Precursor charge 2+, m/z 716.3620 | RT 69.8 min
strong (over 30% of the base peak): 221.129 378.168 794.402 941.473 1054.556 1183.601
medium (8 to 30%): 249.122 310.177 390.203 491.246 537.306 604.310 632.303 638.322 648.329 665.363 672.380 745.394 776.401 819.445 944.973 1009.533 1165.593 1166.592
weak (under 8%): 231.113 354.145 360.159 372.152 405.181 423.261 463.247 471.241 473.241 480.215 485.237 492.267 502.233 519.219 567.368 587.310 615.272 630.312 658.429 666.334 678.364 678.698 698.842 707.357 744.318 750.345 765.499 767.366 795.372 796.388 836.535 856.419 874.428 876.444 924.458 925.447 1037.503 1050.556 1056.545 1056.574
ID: TFELFEQNLYK
Match probability: 0.99
Elemental formula: C68H98N14O20
Stretches of unproven order: T1-F2, Y10-K11
Peak labels: 941.473 y(7)+, 794.402 y(6)+, 1054.556 y(8)+, 1183.601 y(9)+, 378.168 b(3)+, 221.129 a(2)+, 665.363 y(5)+, 249.122 b(2)+, 537.306 y(4)+, 648.329 y(5)-NH3+, 390.203 int FEL, 310.177 y(2)+, 776.401 y(6)-H2O+, 1166.592 y(9)-NH3+, 638.322 b(5)+, 491.246 b(4)+, 1165.593 y(9)-H2O+, 473.241 b(4)-H2O+, 519.219 int FEQN, 485.237 int EQNL, 423.261 y(3)+, 360.159 b(3)-H2O+, 767.366 b(6)+, 707.357 prec-H2O++, 372.152 int EQN, 924.458 y(7)-NH3+, 231.113 b(2)-H2O+, 471.241 y(7)++

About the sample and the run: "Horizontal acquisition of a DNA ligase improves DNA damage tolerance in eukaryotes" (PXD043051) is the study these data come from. Sample origin: Adineta vaga. Conditions of this sample: material: whole animal soluble protein extract. Enzyme used for proteolysis: trypsin. The spectra were recorded on timsTOF Pro.